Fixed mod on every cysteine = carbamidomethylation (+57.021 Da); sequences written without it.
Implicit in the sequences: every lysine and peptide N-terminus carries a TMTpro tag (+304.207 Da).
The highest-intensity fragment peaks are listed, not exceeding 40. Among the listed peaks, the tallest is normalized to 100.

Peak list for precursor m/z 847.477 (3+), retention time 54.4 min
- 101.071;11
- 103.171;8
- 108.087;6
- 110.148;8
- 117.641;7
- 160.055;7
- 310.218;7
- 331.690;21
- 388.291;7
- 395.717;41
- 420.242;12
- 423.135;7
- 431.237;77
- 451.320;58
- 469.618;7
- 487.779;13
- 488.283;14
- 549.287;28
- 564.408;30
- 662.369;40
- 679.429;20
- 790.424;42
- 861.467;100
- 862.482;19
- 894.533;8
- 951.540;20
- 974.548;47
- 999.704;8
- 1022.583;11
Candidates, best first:
1. DELQALLTATGTAGSQDIK - 0.99
Modifications: only the fixed ones
Formula: C97[13C]14H188N24[15N]4O38
Calculated mass: 2539.3990 Da
Explained intensity: 62%
Bonds covered: 12 of 18
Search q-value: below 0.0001
Order taken from the database: L7-T12, S15-Q16
Peak labels: 451.320: y1 | 564.408: y2 | 679.429: y3 | 894.533: y5 | 951.540: y6 | 1022.583: y7 | 420.242: b1 | 549.287: b2 | 662.369: b3 | 790.424: b4 | 861.467: b5 | 974.548: b6 | 101.071: imm(Q)

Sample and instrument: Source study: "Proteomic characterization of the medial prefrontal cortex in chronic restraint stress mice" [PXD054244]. The sample comes from Mus musculus. Conditions of this sample: material: medial prefrontal cortex. The proteins underwent trypsin digestion. Spectrometer: Orbitrap Fusion Lumos.